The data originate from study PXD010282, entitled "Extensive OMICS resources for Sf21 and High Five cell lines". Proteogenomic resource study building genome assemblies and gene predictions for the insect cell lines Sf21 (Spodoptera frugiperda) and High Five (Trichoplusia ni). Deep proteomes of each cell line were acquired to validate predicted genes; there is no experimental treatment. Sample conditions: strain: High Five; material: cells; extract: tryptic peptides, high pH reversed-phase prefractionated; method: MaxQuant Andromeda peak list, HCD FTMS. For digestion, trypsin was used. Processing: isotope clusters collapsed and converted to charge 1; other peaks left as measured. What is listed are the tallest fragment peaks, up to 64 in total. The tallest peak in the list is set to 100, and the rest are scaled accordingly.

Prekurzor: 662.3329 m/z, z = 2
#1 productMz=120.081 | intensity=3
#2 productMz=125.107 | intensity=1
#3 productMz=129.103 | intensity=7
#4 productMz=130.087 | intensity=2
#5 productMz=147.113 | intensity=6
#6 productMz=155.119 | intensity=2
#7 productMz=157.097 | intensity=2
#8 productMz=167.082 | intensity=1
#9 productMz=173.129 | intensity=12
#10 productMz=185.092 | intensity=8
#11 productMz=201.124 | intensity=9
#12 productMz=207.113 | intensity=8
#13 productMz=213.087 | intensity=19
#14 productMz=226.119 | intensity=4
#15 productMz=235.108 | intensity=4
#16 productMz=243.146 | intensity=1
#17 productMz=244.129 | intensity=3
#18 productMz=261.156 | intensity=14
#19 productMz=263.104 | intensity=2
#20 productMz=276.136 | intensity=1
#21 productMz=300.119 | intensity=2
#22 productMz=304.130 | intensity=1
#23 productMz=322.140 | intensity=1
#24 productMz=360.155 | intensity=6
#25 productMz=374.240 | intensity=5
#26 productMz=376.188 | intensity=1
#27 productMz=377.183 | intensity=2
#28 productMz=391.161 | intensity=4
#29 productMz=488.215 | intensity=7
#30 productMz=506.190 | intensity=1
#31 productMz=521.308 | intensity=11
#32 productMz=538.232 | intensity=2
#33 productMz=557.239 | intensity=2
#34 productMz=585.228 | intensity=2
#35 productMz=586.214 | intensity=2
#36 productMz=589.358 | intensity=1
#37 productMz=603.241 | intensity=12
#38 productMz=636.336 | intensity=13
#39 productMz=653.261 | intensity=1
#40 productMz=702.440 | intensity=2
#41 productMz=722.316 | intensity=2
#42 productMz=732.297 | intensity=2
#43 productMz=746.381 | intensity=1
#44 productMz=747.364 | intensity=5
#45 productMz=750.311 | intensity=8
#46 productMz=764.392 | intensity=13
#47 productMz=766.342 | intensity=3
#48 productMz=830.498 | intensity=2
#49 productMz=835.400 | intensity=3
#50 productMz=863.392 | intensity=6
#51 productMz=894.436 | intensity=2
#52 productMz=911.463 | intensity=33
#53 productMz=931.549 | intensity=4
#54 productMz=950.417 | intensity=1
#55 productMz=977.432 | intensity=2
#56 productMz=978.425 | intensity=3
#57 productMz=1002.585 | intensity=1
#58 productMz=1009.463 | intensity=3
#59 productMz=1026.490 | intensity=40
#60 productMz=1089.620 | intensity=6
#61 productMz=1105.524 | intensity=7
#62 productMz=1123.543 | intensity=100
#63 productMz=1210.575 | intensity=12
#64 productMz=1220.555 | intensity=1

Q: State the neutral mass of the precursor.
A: That works out to 1322.651 Da: (m/z − 1.00728) × 2.

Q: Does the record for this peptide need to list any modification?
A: No, none to report.

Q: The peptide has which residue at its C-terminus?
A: K, that is, lysine.

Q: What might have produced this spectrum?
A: LSPDFQDFLNK [almost certain]

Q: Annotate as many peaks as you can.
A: 147.11 (y1), 261.16 (y2), 374.24 (y3), 521.31 (y4), 636.34 (y5), 764.39 (y6), 911.46 (y7), 1026.49 (y8), 1123.54 (y9), 1210.58 (y10), 201.12 (b2), 950.42 (b8), 129.10 (y1-H2O), 130.09 (y1-NH3), 243.15 (y2-H2O), 244.13 (y2-NH3), 746.38 (y6-H2O), 747.36 (y6-NH3), 894.44 (y7-NH3), 1009.46 (y8-NH3), 1105.52 (y9-H2O), 173.13 (a2), 157.10 (int. SP-CO), 167.08 (int. SP-H2O), 185.09 (int. SP), 213.09 (int. PD), 235.11 (int. DF-CO), 263.10 (int. DF), 276.14 (int. FQ), 300.12 (int. SPD), 360.16 (int. PDF), 376.19 (int. DFL), 391.16 (int. DFQ), 488.22 (int. PDFQ), 506.19 (int. DFQD), 538.23 (int. FQDF), 603.24 (int. PDFQD), 750.31 (int. PDFQDF), 120.08 (immonium F)

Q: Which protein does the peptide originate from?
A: non-specific serine/threonine protein kinase (LOC113505822, A0A7E5WUE4, Trichoplusia ni), residues 442 to 452.

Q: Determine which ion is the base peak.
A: m/z 1123.543 is due to y9, that is, the last 9 residues (PDFQDFLNK), charge 1+.

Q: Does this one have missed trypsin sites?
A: Missed sites: 0.

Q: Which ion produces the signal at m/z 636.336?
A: m/z 636.336: y5, the last 5 residues (DFLNK), charge 1+.